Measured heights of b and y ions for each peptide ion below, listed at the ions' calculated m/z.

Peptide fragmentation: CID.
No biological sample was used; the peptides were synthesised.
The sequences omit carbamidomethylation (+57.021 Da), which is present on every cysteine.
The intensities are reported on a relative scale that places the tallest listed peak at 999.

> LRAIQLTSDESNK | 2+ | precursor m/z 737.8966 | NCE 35
261.156	51	y2
270.192	39	b2
340.148	5	y6++
341.230	36	b3
348.188	143	y3
348.232	143	b6++
398.756	12	b7++
442.272	32	b8++
447.214	9	y8++
454.314	126	b4
477.230	333	y4
499.785	22	b9++
511.243	9	y9++
564.306	28	b10++
582.372	225	b5
592.257	72	y5
607.822	36	b11++
664.844	22	b12++
679.289	170	y6
681.355	30	y12++
695.456	319	b6
780.337	174	y7
796.504	250	b7
883.536	112	b8
893.421	129	y8
998.563	999	b9
1021.480	59	y9
1127.605	477	b10
1134.564	35	y10
1205.601	102	y11
1214.638	213	b11
1328.680	221	b12

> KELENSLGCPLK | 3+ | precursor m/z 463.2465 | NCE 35
130.602	1	y2++
147.113	13	y1
179.128	2	y3++
186.118	4	b3++
250.639	4	b4++
258.145	2	b2
259.144	5	y4++
260.197	2	y2
287.655	61	y5++
307.661	18	b5++
344.197	111	y6++
351.177	143	b6++
357.250	45	y3
371.229	13	b3
387.713	34	y7++
407.719	301	b7++
436.230	74	b8++
444.734	76	y8++
500.271	29	b4
509.255	13	y9++
516.245	22	b9++
517.280	51	y4
564.771	9	b10++
565.797	3	y10++
574.302	999	y5
614.314	44	b5
621.313	88	b11++
630.319	6	y11++
687.386	92	y6
701.346	212	b6
774.418	9	y7
814.430	19	b7
871.452	2	b8
888.461	1	y8

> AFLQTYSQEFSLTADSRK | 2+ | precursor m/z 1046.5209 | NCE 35
303.214	11	y2
332.197	34	b3
390.246	448	y3
460.255	23	b4
505.273	101	y4
561.303	66	b5
576.310	155	y5
577.296	69	y10++
641.325	11	y11++
677.358	444	y6
684.841	65	y12++
724.366	138	b6
766.373	59	y13++
790.442	258	y7
811.398	142	b7
816.897	222	y14++
877.474	553	y8
880.926	143	y15++
937.468	566	y16++
939.457	150	b8
973.468	82	b17++
1011.002	210	y17++
1024.542	999	y9
1068.500	117	b9
1153.585	370	y10
1215.568	98	b10
1281.643	317	y11
1302.600	53	b11
1368.675	914	y12
1415.684	61	b12
1516.732	65	b13
1531.739	373	y13
1587.769	38	b14
1632.786	374	y14
1702.796	99	b15
1760.845	59	y15
1789.828	7	b16
1945.929	37	b17

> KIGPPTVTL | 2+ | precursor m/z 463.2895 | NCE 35
132.102	34	y1
233.150	605	y2
242.186	127	b2
247.160	2	b5++
297.684	4	b6++
299.208	111	b3
332.218	44	y3
347.218	18	b7++
396.261	61	b4
397.742	396	b8++
433.266	24	y4
493.313	38	b5
530.318	59	y5
594.361	81	b6
627.371	166	y6
684.393	294	y7
693.429	999	b7
794.477	647	b8
797.477	7	y8

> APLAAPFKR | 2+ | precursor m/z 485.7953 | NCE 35
169.097	111	b2
175.119	103	y1
274.171	35	y4++
282.181	261	b3
303.214	14	y2
309.690	45	y5++
345.208	67	y6++
353.218	307	b4
401.750	381	y7++
424.255	297	b5
450.277	999	y8++
450.282	999	y3
521.308	12	b6
547.335	851	y4
618.372	597	y5
668.377	18	b7
689.409	697	y6
796.472	100	b8
802.493	403	y7
899.546	14	y8

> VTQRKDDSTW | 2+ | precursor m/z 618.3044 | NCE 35
201.123	103	b2
205.097	326	y1
306.145	277	y2
329.182	10	b3
364.706	42	b6++
393.177	129	y3
422.220	279	b7++
465.736	66	b8++
485.283	195	b4
508.204	112	y4
516.259	837	b9++
518.246	221	y8++
568.770	538	y9++
613.378	82	b5
728.405	429	b6
751.326	90	y6
843.432	999	b7
907.427	37	y7
930.464	321	b8
1031.512	197	b9
1035.485	83	y8
1136.533	4	y9

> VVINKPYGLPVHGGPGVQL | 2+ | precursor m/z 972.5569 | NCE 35
312.228	18	b3
359.229	1	y3
416.250	3	y4
426.271	46	b4
432.240	9	y9++
513.303	128	y5
537.309	59	y11++
541.324	7	b10++
554.366	54	b5
570.325	83	y6
590.858	2	b11++
627.346	92	y7
647.351	9	y13++
651.419	22	b6
659.388	29	b12++
716.409	23	b14++
759.925	117	y15++
764.405	265	y8
793.446	54	b16++
814.482	83	b7
816.946	98	y16++
842.980	261	b17++
863.473	33	y9
871.504	167	b8
873.489	178	y17++
907.010	705	b18++
923.023	23	y18++
960.526	387	y10
984.588	155	b9
1073.610	98	y11
1081.641	8	b10
1130.632	151	y12
1180.709	125	b11
1293.695	47	y13
1317.768	279	b12
1374.789	99	b13
1390.748	999	y14
1431.811	92	b14
1518.843	43	y15
1585.885	8	b16
1632.886	32	y16
1684.953	31	b17
1745.970	5	y17

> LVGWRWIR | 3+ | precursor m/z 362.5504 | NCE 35
175.119	2	y1
213.160	154	b2
237.645	1	y3++
270.181	3	b3
288.203	1	y2
306.684	2	b5++
315.695	3	y4++
399.724	1	b6++
408.735	13	y5++
437.246	999	y6++
456.261	1	b4
456.266	1	b7++
474.282	3	y3
486.780	216	y7++
612.362	1	b5
630.383	1	y4
816.463	1	y5

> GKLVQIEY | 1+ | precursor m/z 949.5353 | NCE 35
299.208	30	b3
311.124	10	y2
398.276	104	b4
424.208	36	y3
526.335	213	b5
552.266	116	y4
639.419	999	b6
651.335	70	y5
764.419	26	y6
768.461	794	b7
892.514	6	y7

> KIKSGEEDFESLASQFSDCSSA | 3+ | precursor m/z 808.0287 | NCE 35
229.160	8	b4++
242.186	42	b2
264.119	8	y3
322.192	13	b6++
370.281	42	b3
424.150	68	y4
444.227	102	b8++
457.313	60	b4
514.335	88	b5
517.761	101	b9++
539.177	132	y5
582.283	317	b10++
625.799	190	b11++
626.209	289	y6
643.377	140	b6
682.341	527	b12++
717.859	746	b13++
761.375	403	b14++
772.420	999	b7
773.277	443	y7
825.404	204	b15++
887.447	149	b8
898.939	636	b16++
901.336	136	y8
942.455	212	b17++
988.368	508	y9
999.968	226	b18++
1034.515	72	b9
1059.405	287	y10
1079.984	156	b19++
1090.950	164	y20++
1123.500	539	b20++
1147.492	359	y21++
1163.558	99	b10
1167.016	88	b21++
1172.489	120	y11
1250.590	5	b11
1259.521	155	y12
1363.674	18	b12
1388.563	45	y13
1434.711	3	b13
1535.632	4	y14
1779.701	4	y16

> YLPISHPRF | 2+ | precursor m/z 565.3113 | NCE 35
166.086	5	y1
277.155	44	b2
322.169	14	y5++
322.187	14	y2
356.195	1	b6++
374.207	6	b3
378.711	5	y6++
404.721	1	b7++
419.240	55	y3
427.238	999	y7++
483.780	25	y8++
487.292	7	b4
556.299	144	y4
574.324	4	b5
643.331	81	y5
711.382	22	b6
756.415	13	y6
808.435	1	b7
853.468	154	y7
964.536	10	b8
966.552	1	y8

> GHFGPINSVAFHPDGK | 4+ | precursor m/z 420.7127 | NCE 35
147.113	22	y1
160.084	1	y3++
185.096	61	y5+++
195.088	65	b2
200.092	10	b4++
204.134	107	y2
208.611	85	y4++
234.119	23	y6+++
248.619	138	b5++
277.140	17	y5++
305.161	999	b6++
319.161	40	y3
319.831	143	y9+++
342.156	58	b3
350.674	198	y6++
357.845	453	y10+++
362.182	406	b7++
386.193	859	y7++
395.540	27	y11+++
399.178	167	b4
405.698	310	b8++
416.214	23	y4
422.212	9	b12+++
435.727	510	y8++
446.898	374	y13+++
454.563	19	b13+++
455.233	360	b9++
479.243	894	y9++
490.751	126	b10++
492.905	35	b14+++
496.230	169	b5
511.913	13	b15+++
536.265	722	y10++
553.273	32	y5
564.285	43	b11++
592.807	29	y11++
609.314	269	b6
632.815	18	b12++
641.333	15	y12++
681.341	2	b13++
700.341	22	y6
723.357	77	b7
743.378	21	y14++
771.378	37	y7
810.389	13	b8
870.447	2	y8

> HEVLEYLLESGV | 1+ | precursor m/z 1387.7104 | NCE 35
479.261	47	b4
608.304	158	b5
617.350	76	y6
771.367	410	b6
884.451	749	b7
909.456	29	y8
997.535	999	b8
1022.540	33	y9
1121.609	63	y10
1126.578	957	b9
1213.610	480	b10
1270.631	61	b11